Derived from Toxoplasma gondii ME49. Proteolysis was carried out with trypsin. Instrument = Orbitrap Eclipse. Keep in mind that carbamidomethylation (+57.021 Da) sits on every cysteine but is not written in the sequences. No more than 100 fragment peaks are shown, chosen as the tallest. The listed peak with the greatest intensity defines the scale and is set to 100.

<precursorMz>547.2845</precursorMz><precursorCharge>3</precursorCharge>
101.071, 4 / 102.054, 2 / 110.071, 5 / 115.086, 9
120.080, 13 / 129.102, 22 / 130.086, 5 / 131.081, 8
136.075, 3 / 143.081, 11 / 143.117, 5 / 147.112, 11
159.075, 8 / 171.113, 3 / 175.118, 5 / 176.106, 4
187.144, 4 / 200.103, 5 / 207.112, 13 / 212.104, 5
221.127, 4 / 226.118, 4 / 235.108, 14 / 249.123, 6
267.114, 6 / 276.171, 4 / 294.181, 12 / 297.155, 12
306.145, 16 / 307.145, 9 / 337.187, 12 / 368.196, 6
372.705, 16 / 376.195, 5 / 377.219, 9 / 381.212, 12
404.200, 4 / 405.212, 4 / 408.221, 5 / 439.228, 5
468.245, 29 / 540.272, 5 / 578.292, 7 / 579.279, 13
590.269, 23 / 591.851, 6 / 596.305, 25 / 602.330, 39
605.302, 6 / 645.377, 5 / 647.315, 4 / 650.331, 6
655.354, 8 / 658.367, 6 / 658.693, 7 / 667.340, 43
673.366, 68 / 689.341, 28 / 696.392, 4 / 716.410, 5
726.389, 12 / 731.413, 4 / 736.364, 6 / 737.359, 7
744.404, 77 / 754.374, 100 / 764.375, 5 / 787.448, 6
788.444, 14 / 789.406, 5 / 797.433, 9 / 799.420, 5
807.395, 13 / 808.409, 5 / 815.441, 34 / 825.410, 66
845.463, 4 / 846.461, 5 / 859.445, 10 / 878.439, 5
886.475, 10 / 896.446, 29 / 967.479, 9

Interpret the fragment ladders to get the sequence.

The neutral mass calculated from the precursor m/z 547.2845 and charge 3+ is 1638.832 Da.

y ions, from the C-terminus, starting at water plus a proton (19.018):
y1 147.112: +128.094 = K
y2 294.181: +147.069 = F
y3 381.212: +87.031 = S
y4 468.245: +87.033 = S
y5 596.305: +128.060 = Q
y6 667.340: +71.035 = A
y7 754.374: +87.034 = S
y8 825.410: +71.036 = A
y9 896.446: +71.036 = A
y10 967.479: +71.033 = A
From the last y ion to the intact peptide (MH+): 672.36 = a gap, not read here

Series: b; read from: N-terminus; start: a proton (1.007):
b2 276.171: +275.164 = a gap that may be F + K (this step gives no order)
b3 377.219: +101.048 = T
b? 602.330: +225.111 = a gap that may be P + Q (this step gives no order)
b? 673.366: +71.036 = A
b? 744.404: +71.038 = A
b? 815.441: +71.037 = A
b? 886.475: +71.034 = A

Reading, N- to C-terminus: <275.164>T<225.111>AAAASAQSSFK (unresolved stretches are given as masses).

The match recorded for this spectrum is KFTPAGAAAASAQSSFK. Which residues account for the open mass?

275.164 = KF (calculated 275.163)
225.111 = PAG (calculated 225.111)
Its calculated mass is 1638.837 Da, and the precursor gives 1638.832.

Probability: 0.99
Assigned peaks:
101.071 imm Q
115.086 AA-CO internal
120.080 imm F
129.102 y(1)-H2O
130.086 y(1)-NH3
131.081 AS-CO internal
143.081 AA internal
147.112 y(1)
159.075 AS internal
200.103 AQ internal
207.112 SF-CO internal
221.127 FT-CO internal
226.118 PAG internal
235.108 SF internal
249.123 FT internal
276.171 b(2)
294.181 y(2)
297.155 PAGA internal
337.187 b(7)++
368.196 PAGAA internal
372.705 b(8)++
377.219 b(3)
381.212 y(3)
404.200 y(8)-H2O++
408.221 b(9)++
439.228 PAGAAA internal
468.245 y(4)
578.292 y(5)-H2O
579.279 y(5)-NH3
596.305 y(5)
602.330 b(6)
655.354 b(7)-H2O
667.340 y(6)
673.366 b(7)
716.410 a(8)
726.389 b(8)-H2O
736.364 y(7)-H2O
744.404 b(8)
754.374 y(7)
787.448 a(9)
797.433 b(9)-H2O
807.395 y(8)-H2O
815.441 b(9)
825.410 y(8)
878.439 y(9)-H2O
886.475 b(10)
896.446 y(9)
967.479 y(10)